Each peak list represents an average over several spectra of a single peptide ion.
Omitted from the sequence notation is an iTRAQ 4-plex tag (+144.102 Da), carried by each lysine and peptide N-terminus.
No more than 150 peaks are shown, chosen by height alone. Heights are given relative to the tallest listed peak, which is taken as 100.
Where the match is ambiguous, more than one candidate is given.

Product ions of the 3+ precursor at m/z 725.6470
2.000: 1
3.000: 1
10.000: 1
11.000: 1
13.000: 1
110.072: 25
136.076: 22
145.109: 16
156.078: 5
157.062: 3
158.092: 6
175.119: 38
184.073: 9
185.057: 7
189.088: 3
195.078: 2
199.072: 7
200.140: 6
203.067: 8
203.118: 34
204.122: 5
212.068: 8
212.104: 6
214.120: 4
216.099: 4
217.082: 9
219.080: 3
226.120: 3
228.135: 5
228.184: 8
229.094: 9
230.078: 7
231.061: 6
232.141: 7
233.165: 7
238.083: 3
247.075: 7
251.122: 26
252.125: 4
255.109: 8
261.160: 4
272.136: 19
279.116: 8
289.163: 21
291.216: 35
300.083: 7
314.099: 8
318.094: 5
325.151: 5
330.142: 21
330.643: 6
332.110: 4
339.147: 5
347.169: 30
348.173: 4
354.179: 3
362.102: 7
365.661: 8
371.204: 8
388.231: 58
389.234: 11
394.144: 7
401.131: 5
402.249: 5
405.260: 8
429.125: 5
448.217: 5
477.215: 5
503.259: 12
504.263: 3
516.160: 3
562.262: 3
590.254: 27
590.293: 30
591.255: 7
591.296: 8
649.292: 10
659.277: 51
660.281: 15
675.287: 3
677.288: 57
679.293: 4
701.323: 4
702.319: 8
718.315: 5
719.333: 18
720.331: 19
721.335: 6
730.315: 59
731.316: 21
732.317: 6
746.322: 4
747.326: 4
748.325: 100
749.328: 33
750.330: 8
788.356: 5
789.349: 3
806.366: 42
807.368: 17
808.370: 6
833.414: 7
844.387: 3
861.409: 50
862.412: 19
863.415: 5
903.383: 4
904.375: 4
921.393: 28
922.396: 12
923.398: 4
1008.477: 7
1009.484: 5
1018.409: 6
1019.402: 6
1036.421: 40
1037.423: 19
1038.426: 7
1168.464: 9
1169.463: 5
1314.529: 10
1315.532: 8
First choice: SDENSAIFMDDSESDVNR (99%)
Molecular formula: C84[13C]3H135N24[15N]O38S | Calculated mass: 2173.9192 Da | Cleavages seen: 16 of 17 | Order not shown by the fragments: E3-N4
Fragment ions:
* 748.325 = b6
* 730.315 = b6-H2O
* 388.231 = y3
* 677.288 = b5
* 659.277 = b5-H2O
* 861.409 = b7
* 806.366 = y7
* 1036.421 = y9
* 175.119 = y1
* 749.328 = b6 iso1
* 347.169 = b2
* 590.293 = y5
* 921.393 = y8
* 590.254 = b4
* 251.122 = FM-CO internal
* 289.163 = y2
* 731.316 = b6-H2O iso1
* 272.136 = y2-NH3
* 862.412 = b7 iso1
* 720.331 = a6
* 1037.423 = y9 iso1
* 719.333 = y6
* 807.368 = y7 iso1
* 145.109 = tag ion
* 660.281 = b5-H2O iso1
* 503.259 = y4
* 922.396 = y8 iso1
* 389.234 = y3 iso1
* 649.292 = a5
* 1314.529 = y11
* 217.082 = SE internal
* 591.296 = y5 iso1
* 750.330 = b6 iso2
* 314.099 = DSE-H2O internal
* 1315.532 = y11 iso1
* 371.204 = y3-NH3
* 203.067 = DS internal
* 279.116 = FM internal
* 199.072 = SE-H2O internal
* 591.255 = b4 iso1
* 362.102 = MDD internal
* 1008.477 = b8
* 233.165 = IF-CO internal
* 394.144 = FMD internal
* 185.057 = DS-H2O internal
* 247.075 = MD internal
* 232.141 = b1
* 1038.426 = y9 iso2
* 833.414 = a7
* 300.083 = DDS-H2O internal
* 721.335 = a6 iso1
* 1018.409 = y9-H2O
* 158.092 = y1-NH3
* 231.061 = DD internal
* 1019.402 = y9-H2O iso1
* 808.370 = y7 iso2
* 732.317 = b6-H2O iso2
* 863.415 = b7 iso2
* 448.217 = a3
* 318.094 = DDS internal
* 1009.484 = b8 iso1
* 788.356 = y7-H2O
* 903.383 = y8-H2O
* 214.120 = VN internal
* 923.398 = y8 iso2
* 252.125 = FM-CO internal iso1
* 261.160 = IF internal
* 701.323 = y6-H2O
* 904.375 = y8-NH3
* 348.173 = b2 iso1
* 332.110 = DSE internal
* 562.262 = a4
* 189.088 = SE-CO internal
* 219.080 = MD-CO internal
* 789.349 = y7-H2O iso1
* 504.263 = y4 iso1
* 844.387 = b7-NH3

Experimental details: Derived from Plasmodium falciparum. Fragmentation method: HCD.